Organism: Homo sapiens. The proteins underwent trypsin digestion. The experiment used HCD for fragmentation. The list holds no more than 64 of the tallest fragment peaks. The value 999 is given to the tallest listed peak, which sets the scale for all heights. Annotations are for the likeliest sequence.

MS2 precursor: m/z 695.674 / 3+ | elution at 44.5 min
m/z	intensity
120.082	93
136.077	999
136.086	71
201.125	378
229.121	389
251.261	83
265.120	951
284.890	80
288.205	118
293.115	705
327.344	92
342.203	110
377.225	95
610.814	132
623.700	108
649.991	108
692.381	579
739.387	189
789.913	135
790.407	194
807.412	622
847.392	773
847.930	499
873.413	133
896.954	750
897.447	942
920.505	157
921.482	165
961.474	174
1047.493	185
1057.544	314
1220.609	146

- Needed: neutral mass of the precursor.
  2084.000 Da, obtained as 3 × (m/z − 1.00728).

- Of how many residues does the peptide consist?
  17 amino acid residues.

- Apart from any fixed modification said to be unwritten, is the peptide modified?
  Yep: deamidation on N12.

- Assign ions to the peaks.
  692.381: y5 | 807.412: y6 +N[Deamidated] | 920.505: y7 +I | 1057.544: y8 +H | 1220.609: y9 +Y | 610.814: y9++ | 739.387: y12++ +SGI | 789.913: y13++ +T | 896.954: y15++ +VD | 961.474: y16++ +E | 293.115: b2 +YE | 847.392: b8-H2O | 873.413: b15-H2O++ | 265.120: a2 | 201.125: internal EV-CO | 229.121: internal EV | 120.082: Imm-F | 136.077: Imm-Y

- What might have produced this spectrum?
  YEVDTSGIYHIN[Deamidated]QEIFR - very strong, 98%

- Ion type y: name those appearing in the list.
  y5, y6, y7, y8, y9, y12, y13, y15 and y16.